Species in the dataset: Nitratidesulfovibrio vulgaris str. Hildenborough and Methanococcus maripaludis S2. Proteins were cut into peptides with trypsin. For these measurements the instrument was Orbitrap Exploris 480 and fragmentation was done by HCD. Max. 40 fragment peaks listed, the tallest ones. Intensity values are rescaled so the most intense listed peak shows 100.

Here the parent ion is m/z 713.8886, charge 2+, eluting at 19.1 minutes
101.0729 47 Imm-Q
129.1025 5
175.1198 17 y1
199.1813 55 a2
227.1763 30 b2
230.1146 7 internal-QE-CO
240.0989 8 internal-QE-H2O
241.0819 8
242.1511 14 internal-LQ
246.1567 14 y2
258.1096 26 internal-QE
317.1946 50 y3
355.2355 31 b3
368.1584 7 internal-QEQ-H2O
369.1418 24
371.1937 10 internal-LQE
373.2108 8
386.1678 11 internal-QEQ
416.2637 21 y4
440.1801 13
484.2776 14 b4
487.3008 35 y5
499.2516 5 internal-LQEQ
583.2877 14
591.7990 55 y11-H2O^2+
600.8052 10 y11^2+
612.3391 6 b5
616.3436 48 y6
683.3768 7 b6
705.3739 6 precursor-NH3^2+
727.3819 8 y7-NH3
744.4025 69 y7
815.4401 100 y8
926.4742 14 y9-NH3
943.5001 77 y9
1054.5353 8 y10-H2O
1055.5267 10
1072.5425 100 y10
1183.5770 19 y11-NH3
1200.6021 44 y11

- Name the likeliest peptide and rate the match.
  LLQEQAQEAVAAR - confident

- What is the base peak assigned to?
  m/z 815.4401 is assigned as y8, that is, the last 8 residues (AQEAVAAR), charge 1+.

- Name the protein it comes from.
  Putative signal transduction protein (Dvul_0903, A0A0H3A705, Nitratidesulfovibrio vulgaris), residues 16 to 28.

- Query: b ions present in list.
  b2, b3, b4, b5 and b6.

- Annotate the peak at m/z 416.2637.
  mz=416.2637; ion=y4; description=the last 4 residues (VAAR), charge 1+